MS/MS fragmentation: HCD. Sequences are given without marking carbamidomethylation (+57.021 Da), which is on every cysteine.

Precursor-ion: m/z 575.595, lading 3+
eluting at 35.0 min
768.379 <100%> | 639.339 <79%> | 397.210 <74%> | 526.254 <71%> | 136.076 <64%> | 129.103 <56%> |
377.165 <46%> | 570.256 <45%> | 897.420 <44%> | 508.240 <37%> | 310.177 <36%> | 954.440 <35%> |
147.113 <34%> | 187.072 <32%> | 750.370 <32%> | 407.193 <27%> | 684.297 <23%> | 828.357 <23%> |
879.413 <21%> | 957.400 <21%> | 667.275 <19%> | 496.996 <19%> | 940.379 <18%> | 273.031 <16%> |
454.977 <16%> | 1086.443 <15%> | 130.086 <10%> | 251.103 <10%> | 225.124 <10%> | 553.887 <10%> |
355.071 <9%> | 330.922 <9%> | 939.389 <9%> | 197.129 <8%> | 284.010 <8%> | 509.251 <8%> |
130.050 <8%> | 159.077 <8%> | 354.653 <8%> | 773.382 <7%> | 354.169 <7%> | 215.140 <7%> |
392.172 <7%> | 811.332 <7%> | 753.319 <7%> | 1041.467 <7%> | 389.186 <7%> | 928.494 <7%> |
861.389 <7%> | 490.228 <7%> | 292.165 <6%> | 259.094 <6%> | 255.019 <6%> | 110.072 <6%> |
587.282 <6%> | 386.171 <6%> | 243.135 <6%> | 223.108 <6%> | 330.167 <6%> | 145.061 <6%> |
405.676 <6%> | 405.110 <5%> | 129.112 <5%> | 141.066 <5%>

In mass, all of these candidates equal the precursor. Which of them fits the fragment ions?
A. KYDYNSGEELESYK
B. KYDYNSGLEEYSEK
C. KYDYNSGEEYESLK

A. How many b and y ions does each candidate match? 17 for A, 11 for B and 14 for C.

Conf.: confident
Fragment ions: 768.379 = y6, 639.339 = y5, 397.210 = y3, 526.254 = y4, 136.076 = imm Y, 129.103 = y1-H2O, 377.165 = b6-H2O^2+, 570.256 = b4, 897.420 = y7, 508.240 = y4-H2O, 310.177 = y2, 954.440 = y8, 147.113 = y1, 187.072 = int GE, 750.370 = y6-H2O, 407.193 = b3, 684.297 = b5, 828.357 = b7, 879.413 = y7-H2O, 957.400 = b8, 667.275 = b5-NH3, 940.379 = b8-NH3, 1086.443 = b9, 130.086 = y1-NH3, 251.103 = int SY, 225.124 = int EL-H2O, 939.389 = b8-H2O, 159.077 = int GE-CO, 215.140 = int EL-CO, 811.332 = b7-NH3, 753.319 = b6-H2O, 1041.467 = y9, 389.186 = b3-H2O, 292.165 = b2, 259.094 = int EE, 386.171 = b6^2+, 243.135 = int EL, 223.108 = int SY-CO, 330.167 = int LES, 145.061 = int SG, 405.676 = b7-H2O^2+